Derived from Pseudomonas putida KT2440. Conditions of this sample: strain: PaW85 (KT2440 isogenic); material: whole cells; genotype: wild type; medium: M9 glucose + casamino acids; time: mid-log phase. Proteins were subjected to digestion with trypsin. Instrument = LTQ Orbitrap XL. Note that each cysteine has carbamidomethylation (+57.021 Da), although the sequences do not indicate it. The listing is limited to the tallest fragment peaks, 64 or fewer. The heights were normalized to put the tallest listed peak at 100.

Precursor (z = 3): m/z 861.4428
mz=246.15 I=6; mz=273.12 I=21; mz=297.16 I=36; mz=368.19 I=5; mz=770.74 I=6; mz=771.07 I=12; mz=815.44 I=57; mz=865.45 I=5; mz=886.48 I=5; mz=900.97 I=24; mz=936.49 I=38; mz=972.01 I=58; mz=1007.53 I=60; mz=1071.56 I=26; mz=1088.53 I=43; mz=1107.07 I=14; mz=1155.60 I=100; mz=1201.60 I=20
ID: GNTPAQAAAAATLDKLDSAGGAAALEAR
Estimated confidence: 0.90
Could also be: none
Calculated mass: 2581.3096 Da
Mass error: -1.2 ppm
Cleavages seen: 13 of 27
Source protein: Ribonucleoside-diphosphate reductase subunit beta (nrdB, Q88NN0)
Interpreted peaks:
y2: 246.15
y9: 815.44
y10: 886.48
y12: 1088.53
y13: 1201.60
y18 2+: 865.45
y19 2+: 900.97
y20 2+: 936.49
y21 2+: 972.01
y22 2+: 1007.53
y23 2+: 1071.56
y24 2+: 1107.07
y25 2+: 1155.60
y25 3+: 770.74
b3: 273.12
PAQ internal: 297.16
PAQA internal: 368.19
y25 3+ isotope: 771.07